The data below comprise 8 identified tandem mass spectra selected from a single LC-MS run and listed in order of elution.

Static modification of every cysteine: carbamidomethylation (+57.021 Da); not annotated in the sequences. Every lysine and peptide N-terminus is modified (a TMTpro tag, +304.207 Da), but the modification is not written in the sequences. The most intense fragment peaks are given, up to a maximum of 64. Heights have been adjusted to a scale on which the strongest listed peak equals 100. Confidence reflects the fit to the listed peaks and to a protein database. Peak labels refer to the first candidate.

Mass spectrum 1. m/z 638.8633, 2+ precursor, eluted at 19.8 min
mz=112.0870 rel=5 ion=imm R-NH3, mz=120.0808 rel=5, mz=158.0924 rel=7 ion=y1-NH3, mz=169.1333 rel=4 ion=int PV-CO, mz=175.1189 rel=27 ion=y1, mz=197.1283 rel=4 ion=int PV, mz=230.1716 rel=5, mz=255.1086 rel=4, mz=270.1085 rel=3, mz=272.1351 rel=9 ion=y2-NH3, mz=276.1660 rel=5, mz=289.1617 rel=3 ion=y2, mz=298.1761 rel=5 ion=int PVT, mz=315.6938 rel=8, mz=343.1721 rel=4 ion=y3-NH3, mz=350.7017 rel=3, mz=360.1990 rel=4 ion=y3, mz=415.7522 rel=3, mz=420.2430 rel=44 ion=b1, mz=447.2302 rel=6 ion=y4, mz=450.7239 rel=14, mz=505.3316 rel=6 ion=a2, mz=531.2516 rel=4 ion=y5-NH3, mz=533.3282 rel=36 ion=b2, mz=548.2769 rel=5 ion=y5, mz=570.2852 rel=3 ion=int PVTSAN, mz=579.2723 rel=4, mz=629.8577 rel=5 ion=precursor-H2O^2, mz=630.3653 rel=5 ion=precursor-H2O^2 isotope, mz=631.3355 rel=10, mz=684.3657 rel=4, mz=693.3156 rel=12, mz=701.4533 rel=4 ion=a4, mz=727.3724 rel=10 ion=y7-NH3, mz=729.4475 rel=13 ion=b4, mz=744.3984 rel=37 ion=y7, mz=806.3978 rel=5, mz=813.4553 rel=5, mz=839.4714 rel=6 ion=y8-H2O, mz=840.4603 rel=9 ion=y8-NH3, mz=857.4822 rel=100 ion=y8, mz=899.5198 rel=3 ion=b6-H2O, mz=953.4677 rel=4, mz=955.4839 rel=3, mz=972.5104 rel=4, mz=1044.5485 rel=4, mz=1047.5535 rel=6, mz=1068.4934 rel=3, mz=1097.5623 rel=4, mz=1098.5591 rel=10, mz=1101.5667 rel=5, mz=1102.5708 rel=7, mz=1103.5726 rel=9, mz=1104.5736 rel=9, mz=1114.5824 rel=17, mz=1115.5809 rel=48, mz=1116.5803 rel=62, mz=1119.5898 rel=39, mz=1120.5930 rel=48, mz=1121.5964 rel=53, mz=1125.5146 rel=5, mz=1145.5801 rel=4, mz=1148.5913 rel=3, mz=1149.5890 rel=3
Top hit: DIPVTSANR
Probability: 0.99
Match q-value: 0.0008; Residues whose order the peaks leave open: P3-V4

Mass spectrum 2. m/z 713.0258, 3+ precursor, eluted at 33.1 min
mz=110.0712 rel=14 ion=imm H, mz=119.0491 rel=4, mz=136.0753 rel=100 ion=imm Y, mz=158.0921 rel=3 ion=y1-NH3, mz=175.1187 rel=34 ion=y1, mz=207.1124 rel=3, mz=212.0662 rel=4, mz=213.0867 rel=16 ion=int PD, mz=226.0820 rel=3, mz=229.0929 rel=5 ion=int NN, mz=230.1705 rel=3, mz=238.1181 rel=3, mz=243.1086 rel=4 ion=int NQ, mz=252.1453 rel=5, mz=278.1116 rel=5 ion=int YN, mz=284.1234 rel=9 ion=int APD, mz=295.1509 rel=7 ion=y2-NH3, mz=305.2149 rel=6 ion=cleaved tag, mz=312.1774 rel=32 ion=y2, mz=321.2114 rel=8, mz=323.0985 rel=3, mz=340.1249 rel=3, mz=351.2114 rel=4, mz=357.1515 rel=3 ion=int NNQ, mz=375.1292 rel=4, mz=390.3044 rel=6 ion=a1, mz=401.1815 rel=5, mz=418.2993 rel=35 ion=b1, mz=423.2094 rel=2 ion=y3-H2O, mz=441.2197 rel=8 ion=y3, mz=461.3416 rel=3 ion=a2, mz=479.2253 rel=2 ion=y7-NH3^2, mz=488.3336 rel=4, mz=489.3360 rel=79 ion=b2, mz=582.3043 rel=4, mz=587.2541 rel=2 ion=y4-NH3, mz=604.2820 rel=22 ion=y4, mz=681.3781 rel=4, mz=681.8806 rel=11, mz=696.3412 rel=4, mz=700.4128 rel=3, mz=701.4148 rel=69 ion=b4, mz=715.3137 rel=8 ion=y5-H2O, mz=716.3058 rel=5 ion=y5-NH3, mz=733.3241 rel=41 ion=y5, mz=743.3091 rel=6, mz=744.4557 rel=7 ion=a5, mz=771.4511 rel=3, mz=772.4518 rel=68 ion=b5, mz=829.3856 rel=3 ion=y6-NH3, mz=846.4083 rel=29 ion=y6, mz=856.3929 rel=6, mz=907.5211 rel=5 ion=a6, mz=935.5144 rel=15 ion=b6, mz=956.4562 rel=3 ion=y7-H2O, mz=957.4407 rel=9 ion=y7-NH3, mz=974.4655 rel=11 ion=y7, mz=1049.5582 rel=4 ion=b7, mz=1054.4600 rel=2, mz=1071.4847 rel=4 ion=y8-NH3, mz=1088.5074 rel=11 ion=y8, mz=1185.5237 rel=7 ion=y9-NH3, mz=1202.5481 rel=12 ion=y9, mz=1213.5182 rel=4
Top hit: LAPDAYNNQIEYEHR
Probability: 0.99
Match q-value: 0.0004; Residues whose order the peaks leave open: P3-D4

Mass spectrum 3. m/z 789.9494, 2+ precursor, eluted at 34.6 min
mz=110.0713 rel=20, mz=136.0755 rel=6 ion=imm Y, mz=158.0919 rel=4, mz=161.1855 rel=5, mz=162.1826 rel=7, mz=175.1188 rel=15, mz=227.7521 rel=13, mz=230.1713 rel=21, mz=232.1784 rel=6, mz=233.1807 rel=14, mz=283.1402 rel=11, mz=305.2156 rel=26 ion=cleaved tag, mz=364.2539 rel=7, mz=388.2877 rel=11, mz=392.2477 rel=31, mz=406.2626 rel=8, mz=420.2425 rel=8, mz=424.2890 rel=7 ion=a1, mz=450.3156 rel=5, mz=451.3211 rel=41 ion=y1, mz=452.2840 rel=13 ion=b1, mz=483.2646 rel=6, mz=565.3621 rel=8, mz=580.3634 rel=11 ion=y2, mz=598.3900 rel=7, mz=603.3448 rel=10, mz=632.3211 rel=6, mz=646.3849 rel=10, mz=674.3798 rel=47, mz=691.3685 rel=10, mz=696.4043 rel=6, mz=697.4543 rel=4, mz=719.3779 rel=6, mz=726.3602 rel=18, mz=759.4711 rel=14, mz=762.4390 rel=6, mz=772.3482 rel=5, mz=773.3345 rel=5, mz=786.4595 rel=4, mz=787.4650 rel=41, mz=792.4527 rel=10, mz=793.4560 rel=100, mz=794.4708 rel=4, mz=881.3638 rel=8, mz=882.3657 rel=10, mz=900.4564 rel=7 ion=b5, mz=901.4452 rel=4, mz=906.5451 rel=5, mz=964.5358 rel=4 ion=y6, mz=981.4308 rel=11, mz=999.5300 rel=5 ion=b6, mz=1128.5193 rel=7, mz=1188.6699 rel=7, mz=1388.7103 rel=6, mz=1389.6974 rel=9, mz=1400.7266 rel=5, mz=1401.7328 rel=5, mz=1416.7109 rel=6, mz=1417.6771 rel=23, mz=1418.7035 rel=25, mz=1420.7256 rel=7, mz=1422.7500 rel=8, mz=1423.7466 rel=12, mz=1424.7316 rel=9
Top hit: FYGNNVEK
Probability: 0.90
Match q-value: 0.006; Residues whose order the peaks leave open: G3-N5

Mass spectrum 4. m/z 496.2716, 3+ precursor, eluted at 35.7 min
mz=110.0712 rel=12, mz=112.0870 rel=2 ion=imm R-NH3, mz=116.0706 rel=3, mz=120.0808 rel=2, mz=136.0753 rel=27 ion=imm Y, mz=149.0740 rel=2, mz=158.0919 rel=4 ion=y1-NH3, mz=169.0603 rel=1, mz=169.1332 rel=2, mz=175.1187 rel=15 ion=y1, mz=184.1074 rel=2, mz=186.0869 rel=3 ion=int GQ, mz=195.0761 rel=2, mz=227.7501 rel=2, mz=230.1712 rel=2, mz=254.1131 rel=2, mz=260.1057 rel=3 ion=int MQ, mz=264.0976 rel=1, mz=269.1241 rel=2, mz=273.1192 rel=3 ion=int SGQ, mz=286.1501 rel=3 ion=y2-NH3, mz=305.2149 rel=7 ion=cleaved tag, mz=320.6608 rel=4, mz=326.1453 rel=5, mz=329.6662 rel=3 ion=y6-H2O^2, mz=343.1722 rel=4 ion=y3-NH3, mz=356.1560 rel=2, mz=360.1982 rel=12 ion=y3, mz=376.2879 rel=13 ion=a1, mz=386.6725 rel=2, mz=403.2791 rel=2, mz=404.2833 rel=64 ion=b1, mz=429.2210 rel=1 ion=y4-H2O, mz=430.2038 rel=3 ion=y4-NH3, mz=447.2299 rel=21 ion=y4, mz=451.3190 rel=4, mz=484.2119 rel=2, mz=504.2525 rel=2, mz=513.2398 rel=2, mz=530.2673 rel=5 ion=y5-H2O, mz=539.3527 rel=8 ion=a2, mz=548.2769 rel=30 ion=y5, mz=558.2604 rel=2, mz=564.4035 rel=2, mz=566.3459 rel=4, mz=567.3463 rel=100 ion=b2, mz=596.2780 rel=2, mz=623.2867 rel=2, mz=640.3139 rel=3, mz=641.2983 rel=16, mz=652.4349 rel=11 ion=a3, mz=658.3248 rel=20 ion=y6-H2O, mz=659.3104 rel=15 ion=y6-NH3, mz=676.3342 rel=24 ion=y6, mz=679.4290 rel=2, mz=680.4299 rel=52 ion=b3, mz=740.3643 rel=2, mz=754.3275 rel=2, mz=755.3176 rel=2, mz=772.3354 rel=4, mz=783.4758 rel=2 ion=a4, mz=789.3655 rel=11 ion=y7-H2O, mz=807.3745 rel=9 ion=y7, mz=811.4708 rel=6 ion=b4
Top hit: VYLMQTSGQR
Probability: 0.99
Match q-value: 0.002; Residues whose order the peaks leave open: G8-Q9

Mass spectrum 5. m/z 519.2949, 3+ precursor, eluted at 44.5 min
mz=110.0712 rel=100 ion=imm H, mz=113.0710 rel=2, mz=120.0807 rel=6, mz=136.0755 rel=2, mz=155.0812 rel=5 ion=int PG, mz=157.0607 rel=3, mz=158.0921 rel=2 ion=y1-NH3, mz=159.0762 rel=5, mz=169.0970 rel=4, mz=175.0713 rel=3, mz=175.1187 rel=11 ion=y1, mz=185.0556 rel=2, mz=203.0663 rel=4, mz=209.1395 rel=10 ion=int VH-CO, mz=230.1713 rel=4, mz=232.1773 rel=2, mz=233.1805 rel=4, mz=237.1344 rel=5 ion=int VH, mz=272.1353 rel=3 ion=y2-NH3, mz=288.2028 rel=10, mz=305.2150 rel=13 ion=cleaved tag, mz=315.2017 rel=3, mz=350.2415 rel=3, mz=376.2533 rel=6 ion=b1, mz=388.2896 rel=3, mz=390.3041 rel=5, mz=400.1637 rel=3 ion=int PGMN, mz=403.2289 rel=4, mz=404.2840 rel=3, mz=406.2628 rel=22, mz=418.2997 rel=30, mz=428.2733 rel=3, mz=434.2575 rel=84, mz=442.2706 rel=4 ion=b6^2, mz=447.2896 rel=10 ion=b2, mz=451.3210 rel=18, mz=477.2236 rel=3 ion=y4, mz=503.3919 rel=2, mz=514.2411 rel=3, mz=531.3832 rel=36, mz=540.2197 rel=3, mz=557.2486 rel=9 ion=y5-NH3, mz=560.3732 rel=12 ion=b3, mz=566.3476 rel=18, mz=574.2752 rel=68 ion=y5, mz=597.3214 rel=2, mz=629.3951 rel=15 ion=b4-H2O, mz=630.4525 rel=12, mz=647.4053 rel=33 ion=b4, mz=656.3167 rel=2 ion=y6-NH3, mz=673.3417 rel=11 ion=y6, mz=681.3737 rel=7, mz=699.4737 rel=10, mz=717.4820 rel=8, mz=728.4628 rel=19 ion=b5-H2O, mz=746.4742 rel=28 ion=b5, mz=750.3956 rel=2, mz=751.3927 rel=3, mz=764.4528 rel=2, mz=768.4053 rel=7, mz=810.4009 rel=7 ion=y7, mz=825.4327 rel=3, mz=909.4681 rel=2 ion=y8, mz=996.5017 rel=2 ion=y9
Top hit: AALSVHVPGMNR
Probability: 0.99
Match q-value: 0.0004; Residues whose order the peaks leave open: G9-N11

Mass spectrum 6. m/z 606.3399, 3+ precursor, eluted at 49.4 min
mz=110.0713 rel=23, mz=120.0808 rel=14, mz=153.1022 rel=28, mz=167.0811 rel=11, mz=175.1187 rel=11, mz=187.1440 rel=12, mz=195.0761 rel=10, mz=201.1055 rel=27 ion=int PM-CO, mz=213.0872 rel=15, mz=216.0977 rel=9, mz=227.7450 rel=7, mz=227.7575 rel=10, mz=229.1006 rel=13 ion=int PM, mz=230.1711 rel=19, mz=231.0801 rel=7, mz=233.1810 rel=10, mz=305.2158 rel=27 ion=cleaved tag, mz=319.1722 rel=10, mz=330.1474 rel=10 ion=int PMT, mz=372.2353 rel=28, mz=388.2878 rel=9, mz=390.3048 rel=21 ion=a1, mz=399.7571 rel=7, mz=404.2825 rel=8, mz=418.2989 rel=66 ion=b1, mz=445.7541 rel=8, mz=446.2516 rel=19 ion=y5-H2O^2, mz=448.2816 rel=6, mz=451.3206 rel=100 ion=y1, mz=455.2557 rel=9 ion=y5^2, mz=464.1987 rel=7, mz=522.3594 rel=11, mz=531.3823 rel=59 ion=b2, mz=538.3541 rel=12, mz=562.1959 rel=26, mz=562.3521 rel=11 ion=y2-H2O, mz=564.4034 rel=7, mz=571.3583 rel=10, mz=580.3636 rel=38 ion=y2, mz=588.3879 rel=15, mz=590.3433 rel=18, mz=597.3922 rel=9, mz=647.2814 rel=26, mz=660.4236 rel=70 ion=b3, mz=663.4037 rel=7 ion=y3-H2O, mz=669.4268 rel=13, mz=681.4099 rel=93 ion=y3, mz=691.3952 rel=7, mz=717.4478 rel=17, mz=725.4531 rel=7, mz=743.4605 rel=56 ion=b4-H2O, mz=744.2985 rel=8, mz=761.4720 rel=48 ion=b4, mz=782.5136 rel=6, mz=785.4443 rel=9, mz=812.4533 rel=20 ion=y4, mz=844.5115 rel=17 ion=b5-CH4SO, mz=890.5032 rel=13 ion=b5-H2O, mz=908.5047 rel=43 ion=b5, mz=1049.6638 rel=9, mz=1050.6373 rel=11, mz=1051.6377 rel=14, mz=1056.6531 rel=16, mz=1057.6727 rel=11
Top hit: IIETM(ox)PMTEK
Probability: 0.99
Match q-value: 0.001; Residues whose order the peaks leave open: none

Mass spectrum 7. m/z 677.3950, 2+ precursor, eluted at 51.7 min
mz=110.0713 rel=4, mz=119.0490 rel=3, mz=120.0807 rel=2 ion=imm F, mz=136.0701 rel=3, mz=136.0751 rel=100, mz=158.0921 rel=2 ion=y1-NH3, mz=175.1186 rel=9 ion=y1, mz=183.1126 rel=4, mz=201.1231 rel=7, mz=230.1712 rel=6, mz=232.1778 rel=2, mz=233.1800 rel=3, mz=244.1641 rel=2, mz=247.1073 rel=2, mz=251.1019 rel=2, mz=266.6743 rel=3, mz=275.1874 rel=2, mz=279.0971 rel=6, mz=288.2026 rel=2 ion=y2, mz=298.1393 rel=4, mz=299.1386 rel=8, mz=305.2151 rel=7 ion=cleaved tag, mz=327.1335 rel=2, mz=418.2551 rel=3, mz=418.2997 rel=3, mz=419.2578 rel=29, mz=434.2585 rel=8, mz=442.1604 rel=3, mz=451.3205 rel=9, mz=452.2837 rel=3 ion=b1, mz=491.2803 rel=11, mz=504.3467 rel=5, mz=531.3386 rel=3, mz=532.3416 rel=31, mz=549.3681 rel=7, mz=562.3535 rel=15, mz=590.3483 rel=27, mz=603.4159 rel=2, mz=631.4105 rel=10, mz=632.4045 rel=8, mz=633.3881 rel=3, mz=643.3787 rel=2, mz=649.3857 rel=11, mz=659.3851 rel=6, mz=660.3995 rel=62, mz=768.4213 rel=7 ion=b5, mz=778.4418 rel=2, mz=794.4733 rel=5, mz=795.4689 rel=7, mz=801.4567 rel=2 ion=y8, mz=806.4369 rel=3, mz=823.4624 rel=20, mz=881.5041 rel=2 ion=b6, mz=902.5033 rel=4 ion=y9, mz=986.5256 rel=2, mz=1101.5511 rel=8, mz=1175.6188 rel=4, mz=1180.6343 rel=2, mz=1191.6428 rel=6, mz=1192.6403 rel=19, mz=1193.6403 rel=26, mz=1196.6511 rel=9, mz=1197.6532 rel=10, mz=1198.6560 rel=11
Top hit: FTASGIANLR
Probability: 0.90
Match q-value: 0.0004; Residues whose order the peaks leave open: A3-G5, A7-N8

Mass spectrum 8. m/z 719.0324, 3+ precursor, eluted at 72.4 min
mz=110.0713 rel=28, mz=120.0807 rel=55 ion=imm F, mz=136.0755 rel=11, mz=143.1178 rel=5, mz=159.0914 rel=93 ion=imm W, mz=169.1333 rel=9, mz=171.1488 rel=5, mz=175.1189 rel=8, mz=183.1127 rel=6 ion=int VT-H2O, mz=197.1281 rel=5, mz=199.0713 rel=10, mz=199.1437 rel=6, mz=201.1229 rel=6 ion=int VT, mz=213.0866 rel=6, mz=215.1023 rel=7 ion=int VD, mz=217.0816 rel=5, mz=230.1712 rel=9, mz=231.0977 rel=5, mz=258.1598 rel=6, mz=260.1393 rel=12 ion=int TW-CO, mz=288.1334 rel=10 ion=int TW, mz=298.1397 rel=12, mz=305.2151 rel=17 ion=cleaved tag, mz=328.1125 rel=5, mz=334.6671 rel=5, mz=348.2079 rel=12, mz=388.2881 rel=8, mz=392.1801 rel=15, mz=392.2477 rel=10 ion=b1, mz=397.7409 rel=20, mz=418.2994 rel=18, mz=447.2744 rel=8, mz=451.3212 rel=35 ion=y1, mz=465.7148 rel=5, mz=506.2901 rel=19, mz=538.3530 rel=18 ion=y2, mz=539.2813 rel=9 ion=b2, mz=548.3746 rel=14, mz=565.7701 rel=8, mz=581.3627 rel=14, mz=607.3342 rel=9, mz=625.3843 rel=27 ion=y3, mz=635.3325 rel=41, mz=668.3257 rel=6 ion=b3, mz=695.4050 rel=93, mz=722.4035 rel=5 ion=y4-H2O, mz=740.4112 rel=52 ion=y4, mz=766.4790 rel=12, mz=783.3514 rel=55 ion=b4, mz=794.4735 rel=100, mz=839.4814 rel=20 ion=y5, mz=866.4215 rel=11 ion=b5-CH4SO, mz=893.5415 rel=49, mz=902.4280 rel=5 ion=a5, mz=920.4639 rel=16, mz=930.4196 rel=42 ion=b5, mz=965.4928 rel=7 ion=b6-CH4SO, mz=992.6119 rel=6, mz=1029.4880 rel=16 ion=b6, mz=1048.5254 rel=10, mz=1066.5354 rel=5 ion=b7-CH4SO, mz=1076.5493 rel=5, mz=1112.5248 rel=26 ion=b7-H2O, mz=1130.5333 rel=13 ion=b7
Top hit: SM(ox)EDFVTWVDSSK
Probability: 0.99
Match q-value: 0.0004; Residues whose order the peaks leave open: none

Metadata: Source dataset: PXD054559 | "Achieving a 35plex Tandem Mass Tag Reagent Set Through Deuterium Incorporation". The sample is from Homo sapiens. Digestion of the proteins employed trypsin. The fragments were produced by HCD.